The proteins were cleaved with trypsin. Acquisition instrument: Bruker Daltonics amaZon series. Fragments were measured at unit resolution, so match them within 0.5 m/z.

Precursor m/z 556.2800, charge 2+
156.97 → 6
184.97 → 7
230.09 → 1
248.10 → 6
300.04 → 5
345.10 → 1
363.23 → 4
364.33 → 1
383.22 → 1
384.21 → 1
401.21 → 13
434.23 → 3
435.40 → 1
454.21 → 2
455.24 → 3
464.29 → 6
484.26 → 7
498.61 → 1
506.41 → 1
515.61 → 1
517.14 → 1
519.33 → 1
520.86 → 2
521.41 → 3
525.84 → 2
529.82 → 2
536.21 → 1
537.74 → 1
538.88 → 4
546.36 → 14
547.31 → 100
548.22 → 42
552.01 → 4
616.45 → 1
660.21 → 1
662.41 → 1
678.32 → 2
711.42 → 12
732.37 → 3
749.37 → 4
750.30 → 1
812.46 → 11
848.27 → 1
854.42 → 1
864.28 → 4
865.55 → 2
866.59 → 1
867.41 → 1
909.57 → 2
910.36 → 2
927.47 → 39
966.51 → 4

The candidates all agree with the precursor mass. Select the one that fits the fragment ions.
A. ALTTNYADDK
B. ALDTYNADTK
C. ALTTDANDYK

Answer: B, ALDTYNADTK. Per candidate, the matched b and y ions number 5 for A, 15 for B and 6 for C.

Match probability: 99%
Marked peaks:
- y2, 248.10
- y3, 363.23
- y4, 434.23
- y6, 711.42
- y7, 812.46
- y8, 927.47
- y8++, 464.29
- b2, 184.97
- b3, 300.04
- b4, 401.21
- b6, 678.32
- b7, 749.37
- b8, 864.28
- y8-H2O, 909.57
- y8-H2O++, 455.24
- b5-H2O, 546.36
- b7-NH3, 732.37
- a2, 156.97
- precursor-H2O++, 547.31
- y3 M+1, 364.33
- y4 M+1, 435.40
- b7 M+1, 750.30